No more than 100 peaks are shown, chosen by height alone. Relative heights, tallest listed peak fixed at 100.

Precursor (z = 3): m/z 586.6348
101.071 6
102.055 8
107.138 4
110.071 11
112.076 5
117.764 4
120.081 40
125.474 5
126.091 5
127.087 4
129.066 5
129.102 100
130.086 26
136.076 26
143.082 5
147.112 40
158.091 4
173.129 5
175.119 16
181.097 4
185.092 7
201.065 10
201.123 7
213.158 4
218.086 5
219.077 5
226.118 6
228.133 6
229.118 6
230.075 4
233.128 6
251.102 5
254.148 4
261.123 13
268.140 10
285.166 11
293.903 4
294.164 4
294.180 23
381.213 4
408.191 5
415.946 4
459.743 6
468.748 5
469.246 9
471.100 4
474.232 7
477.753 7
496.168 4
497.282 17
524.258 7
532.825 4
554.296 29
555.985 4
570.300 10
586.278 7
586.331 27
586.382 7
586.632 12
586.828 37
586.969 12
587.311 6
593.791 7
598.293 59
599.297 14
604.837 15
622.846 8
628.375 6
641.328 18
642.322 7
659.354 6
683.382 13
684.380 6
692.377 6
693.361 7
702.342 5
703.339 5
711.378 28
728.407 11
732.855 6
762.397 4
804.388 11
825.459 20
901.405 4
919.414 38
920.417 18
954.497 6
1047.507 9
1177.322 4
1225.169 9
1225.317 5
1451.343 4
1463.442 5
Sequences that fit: {"QRPSEIKDYSPYFK": "99%"}
Modified residues: none; Elemental formula: C81H120N20O24; Error: +2.4 ppm; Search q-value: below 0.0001; From protein: Keratin, type I cytoskeletal 16 (KRT16, P08779); Protein positions: 156-169
Labelled peaks: a1 = 101.07 | imm. E = 102.06 | imm. F = 120.08 | y1-H2O = 129.10 | y1-NH3 = 130.09 | imm. Y = 136.08 | y1 = 147.11 | internal-PS = 185.09 | internal-PY-CO = 233.13 | internal-YS = 251.10 | internal-PY = 261.12 | b2-NH3 = 268.14 | b2 = 285.17 | y2 = 294.18 | internal-PYF = 408.19 | b8-H2O++ = 468.75 | b4 = 469.25 | b8++ = 477.75 | y8++ = 524.26 | y4 = 554.30 | a5 = 570.30 | prec+++ = 586.63 | prec+++ M+1 = 586.97 | b10-H2O++ = 593.79 | b5 = 598.29 | b5 M+1 = 599.30 | y5 = 641.33 | b11-H2O++ = 642.32 | a6 = 683.38 | a6 M+1 = 684.38 | b6-H2O = 693.36 | b6 = 711.38 | b12++ = 732.86 | y6 = 804.39 | y7-H2O = 901.41 | y7 = 919.41 | y7 M+1 = 920.42 | b8 = 954.50 | y8 = 1047.51

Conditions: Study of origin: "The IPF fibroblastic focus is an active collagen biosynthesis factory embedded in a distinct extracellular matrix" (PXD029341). The biological source of the sample is Homo sapiens. Sample details: material: lung tissue, laser capture microdissected; clinical group: non-fibrotic control. Protease: trypsin. Peptides were fragmented with HCD and the spectra were recorded on Q Exactive HF.